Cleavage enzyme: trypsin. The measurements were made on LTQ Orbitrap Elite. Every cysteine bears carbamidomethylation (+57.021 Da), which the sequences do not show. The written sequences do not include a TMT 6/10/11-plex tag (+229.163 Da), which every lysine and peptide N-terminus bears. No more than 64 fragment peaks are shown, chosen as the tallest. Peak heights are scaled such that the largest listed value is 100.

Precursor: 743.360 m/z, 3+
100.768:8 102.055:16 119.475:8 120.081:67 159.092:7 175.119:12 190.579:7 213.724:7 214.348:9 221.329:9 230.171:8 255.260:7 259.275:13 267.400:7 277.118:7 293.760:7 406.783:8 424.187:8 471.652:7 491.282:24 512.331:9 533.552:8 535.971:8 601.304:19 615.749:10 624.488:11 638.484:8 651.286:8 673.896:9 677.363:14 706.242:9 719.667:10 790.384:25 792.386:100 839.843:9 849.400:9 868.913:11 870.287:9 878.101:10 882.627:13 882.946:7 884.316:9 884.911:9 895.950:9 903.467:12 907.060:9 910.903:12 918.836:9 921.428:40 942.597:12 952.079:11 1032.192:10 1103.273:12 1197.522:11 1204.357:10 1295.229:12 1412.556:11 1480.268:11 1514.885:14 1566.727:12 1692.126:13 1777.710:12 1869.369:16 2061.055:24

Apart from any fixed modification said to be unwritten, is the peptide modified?
No, none.

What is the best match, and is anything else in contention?
GGFWDEFEQLQQMEVR, secure, 99%

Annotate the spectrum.
792.386 (b5), 120.081 (immonium F), 921.428 (b6), 790.384 (y6), 491.282 (b3), 102.055 (immonium E), 677.363 (b4), 1566.727 (b11), 175.119 (y1), 903.467 (y7), 1197.522 (b8), 230.171 (intact tag), 159.092 (immonium W)

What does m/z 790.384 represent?
m/z 790.384 = y6; the last 6 residues (QQMEVR), charge 1+.

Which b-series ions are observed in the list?
b3, b4, b5, b6, b8 and b11.

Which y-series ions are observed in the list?
y1, y6 and y7.

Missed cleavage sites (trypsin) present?
Missed cleavages: none.